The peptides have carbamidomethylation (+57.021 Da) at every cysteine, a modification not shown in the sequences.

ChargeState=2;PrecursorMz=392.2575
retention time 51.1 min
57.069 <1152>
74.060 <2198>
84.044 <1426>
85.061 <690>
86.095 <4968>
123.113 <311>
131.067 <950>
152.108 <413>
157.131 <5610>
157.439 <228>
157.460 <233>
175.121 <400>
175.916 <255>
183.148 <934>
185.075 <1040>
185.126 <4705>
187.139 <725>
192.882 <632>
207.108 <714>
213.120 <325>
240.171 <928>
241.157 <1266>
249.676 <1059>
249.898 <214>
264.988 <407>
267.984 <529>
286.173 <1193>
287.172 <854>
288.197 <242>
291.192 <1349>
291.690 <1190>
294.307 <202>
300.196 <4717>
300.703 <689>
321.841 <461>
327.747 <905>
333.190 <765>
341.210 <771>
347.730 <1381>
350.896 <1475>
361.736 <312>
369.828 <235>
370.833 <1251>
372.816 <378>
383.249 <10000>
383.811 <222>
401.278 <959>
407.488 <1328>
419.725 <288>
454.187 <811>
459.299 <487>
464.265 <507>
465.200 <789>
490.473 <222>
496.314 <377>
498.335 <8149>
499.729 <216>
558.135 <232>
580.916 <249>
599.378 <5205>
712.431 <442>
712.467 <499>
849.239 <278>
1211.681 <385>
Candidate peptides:
  ALTPLIR | highly likely, 90%
Precursor mass error: -1.2 ppm
Explained intensity: 67%
Cleavages seen: 6 of 6
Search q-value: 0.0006
Source protein: Flippase-like domain-containing protein (HFX_1942, I3R5X8)
Measured neutral mass: 782.500 Da
Residues whose order the peaks leave open: none
Fragment assignments:
57.069 <1152> (none)
74.060 <2198> (immonium T)
84.044 <1426> (none)
85.061 <690> (none)
86.095 <4968> (immonium L/I)
123.113 <311> (none)
131.067 <950> (none)
152.108 <413> (none)
157.131 <5610> (a(2)+)
157.439 <228> (none)
157.460 <233> (none)
175.121 <400> (y(1)+)
175.916 <255> (none)
183.148 <934> (none)
185.075 <1040> (none)
185.126 <4705> (b(2)+)
187.139 <725> (none)
192.882 <632> (none)
207.108 <714> (none)
213.120 <325> (none)
240.171 <928> (none)
241.157 <1266> (y(4)-NH3++)
249.676 <1059> (y(4)++)
249.898 <214> (none)
264.988 <407> (none)
267.984 <529> (none)
286.173 <1193> (b(3)+)
287.172 <854> (none)
288.197 <242> (y(2)+)
291.192 <1349> (y(5)-H2O++)
291.690 <1190> (y(5)-NH3++)
294.307 <202> (none)
300.196 <4717> (y(5)++)
300.703 <689> (none)
321.841 <461> (none)
327.747 <905> (none)
333.190 <765> (none)
341.210 <771> (none)
347.730 <1381> (y(6)-H2O++)
350.896 <1475> (none)
361.736 <312> (none)
369.828 <235> (none)
370.833 <1251> (none)
372.816 <378> (none)
383.249 <10000> (p-H2O++)
383.811 <222> (none)
401.278 <959> (y(3)+)
407.488 <1328> (none)
419.725 <288> (none)
454.187 <811> (none)
459.299 <487> (none)
464.265 <507> (none)
465.200 <789> (none)
490.473 <222> (none)
496.314 <377> (b(5)+)
498.335 <8149> (y(4)+)
499.729 <216> (none)
558.135 <232> (none)
580.916 <249> (none)
599.378 <5205> (y(5)+)
712.431 <442> (none)
712.467 <499> (y(6)+)
849.239 <278> (none)
1211.681 <385> (none)

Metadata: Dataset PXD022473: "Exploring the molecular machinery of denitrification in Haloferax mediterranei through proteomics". In terms of species, the sample is from Haloferax mediterranei ATCC 33500. Sample conditions: strain: R-4 (ATCC 33500); material: membrane fraction (detergent micelles); genotype: wild type; treatment: anaerobic with 50 mM nitrate (denitrifying); time: 6 days anaerobic incubation; medium: 20% salt water with 0.5% yeast extract; extract: Triton X-100 solubilised membrane proteins; method: reversed-phase peptide LC, positive ESI QTOF, Auto MS/MS. Peptides were generated by digestion with trypsin. Spectra were acquired by CID fragmentation.